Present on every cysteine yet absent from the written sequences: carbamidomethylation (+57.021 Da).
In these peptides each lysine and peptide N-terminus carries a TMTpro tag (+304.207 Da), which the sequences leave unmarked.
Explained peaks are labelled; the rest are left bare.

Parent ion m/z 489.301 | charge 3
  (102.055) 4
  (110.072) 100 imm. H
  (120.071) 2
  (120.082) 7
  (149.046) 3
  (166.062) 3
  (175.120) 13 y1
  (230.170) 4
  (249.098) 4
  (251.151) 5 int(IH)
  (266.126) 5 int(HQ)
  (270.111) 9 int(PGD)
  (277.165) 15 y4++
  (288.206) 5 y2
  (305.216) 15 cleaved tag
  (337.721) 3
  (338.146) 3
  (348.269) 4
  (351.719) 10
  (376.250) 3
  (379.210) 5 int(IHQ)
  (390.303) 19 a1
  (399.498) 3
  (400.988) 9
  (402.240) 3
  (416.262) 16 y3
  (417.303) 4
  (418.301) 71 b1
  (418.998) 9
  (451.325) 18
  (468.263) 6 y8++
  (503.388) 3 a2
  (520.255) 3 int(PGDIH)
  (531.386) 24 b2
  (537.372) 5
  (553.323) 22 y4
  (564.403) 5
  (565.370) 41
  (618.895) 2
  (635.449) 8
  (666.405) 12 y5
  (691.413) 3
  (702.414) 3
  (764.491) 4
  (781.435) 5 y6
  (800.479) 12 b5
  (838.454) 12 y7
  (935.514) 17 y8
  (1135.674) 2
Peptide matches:
  LLPGDIHQIR 0.99
PTMs: only the fixed ones
Theoretical neutral mass: 1464.8737 Da
Share of listed intensity explained: 70%
Cleavages seen: 9 of 9
Taxon: Mus musculus
Observed mass: 1464.881 Da
Order taken from the database: none

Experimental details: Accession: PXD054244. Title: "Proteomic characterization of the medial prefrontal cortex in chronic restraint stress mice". The specimen is from Mus musculus. Recorded for this sample: material: medial prefrontal cortex. Protease for the digest: trypsin. What were the spectra measured on? Orbitrap Fusion Lumos.